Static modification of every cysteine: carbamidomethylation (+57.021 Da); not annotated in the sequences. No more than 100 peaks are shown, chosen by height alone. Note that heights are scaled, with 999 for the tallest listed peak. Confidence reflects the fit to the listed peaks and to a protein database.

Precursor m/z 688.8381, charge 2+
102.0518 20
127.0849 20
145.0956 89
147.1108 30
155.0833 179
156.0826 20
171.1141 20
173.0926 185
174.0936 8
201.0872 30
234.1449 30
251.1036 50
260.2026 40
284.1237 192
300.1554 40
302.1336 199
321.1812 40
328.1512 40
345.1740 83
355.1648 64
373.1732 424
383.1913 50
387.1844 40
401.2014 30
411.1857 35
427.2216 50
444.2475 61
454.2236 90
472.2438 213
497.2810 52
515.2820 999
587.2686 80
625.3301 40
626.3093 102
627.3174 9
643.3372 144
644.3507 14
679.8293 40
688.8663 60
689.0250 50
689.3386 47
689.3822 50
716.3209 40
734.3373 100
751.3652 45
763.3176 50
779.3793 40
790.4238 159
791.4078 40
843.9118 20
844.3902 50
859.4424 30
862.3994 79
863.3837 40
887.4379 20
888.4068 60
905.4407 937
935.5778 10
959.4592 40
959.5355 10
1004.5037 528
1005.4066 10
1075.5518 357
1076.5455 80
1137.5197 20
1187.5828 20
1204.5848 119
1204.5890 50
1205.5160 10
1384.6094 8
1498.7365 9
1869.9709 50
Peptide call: ATEAVDFQPPSSK, 99%
Mods: none
Monoisotopic mass: 1375.6620 Da
Precursor neutral mass: 1375.662 Da
Residues the ladder does not order: A1-T2
Peak labels:
mz,ion
145.0956,a2
147.1108,y1
155.0833,b2-H2O
171.1141,internal AV
173.0926,b2
174.0936,b2 M+1
201.0872,internal EA
234.1449,y2
284.1237,b3-H2O
300.1554,internal EAV
302.1336,b3
321.1812,y3
355.1648,b4-H2O
373.1732,b4
401.2014,y4-NH3
444.2475,a5
454.2236,b5-H2O
472.2438,b5
497.2810,y5-H2O
515.2820,y5
587.2686,b6
625.3301,y6-H2O
626.3093,y6-NH3
627.3174,y6-NH3 M+1
643.3372,y6
679.8293,prec-H2O²⁺
716.3209,b7-H2O
734.3373,b7
790.4238,y7
844.3902,b8-H2O
862.3994,b8
887.4379,y8-H2O
888.4068,y8-NH3
905.4407,y8
959.4592,b9
1004.5037,y9
1075.5518,y10
1076.5455,y10 M+1
1187.5828,y11-NH3
1204.5848,y11

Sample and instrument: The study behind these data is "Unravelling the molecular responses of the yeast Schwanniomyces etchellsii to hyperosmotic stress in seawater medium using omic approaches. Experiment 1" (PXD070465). For digestion, trypsin was used. The instrument was TripleTOF 6600+.